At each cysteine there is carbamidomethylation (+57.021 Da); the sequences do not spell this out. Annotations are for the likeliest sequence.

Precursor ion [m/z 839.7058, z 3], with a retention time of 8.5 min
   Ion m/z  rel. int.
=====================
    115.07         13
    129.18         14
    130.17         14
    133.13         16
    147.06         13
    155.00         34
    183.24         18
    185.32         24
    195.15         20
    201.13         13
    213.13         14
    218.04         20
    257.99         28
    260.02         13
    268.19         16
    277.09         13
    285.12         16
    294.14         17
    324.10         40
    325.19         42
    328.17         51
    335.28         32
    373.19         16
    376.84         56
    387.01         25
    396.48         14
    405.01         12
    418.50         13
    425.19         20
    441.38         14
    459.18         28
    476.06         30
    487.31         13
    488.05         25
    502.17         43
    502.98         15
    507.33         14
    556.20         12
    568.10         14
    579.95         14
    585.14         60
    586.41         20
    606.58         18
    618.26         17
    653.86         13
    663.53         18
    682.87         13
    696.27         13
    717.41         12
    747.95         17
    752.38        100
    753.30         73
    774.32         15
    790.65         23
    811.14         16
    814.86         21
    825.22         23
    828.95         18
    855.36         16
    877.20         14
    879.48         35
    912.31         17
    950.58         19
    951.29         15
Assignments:
| m/z | ion |
|---|---|
| 752.38 | y7 |
| 585.14 | b5 |
| 376.84 | y7++ |
| 328.17 | y6++ |
| 324.10 | b3 |
| 459.18 | y4 |
| 218.04 | y2 |
| 195.15 | b2 |
| 425.19 | b4 |
| 950.58 | y9 |
| 912.31 | b8 |
| 213.13 | b4++ |
| 201.13 | y2-NH3 |
| 147.06 | y1 |
ID: GHETCPDDPCEDPGPTPPVQLAK, very strong
Modifications: only the fixed ones
Molecular formula: C105H161N29O39S2
Matched intensity: 32%
Backbone bonds with an ion: 11 of 22
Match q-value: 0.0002
Measured neutral mass: 2516.096 Da
Order taken from the database: G1-H2, P6-D8, P9-G14, P15-T16, P18-V19, Q20-L21

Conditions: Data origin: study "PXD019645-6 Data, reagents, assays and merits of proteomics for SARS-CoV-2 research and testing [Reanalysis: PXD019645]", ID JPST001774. Protease used: trypsin. MS instrument: Orbitrap Fusion Lumos. The fragment scans are low resolution (about ±0.5 m/z).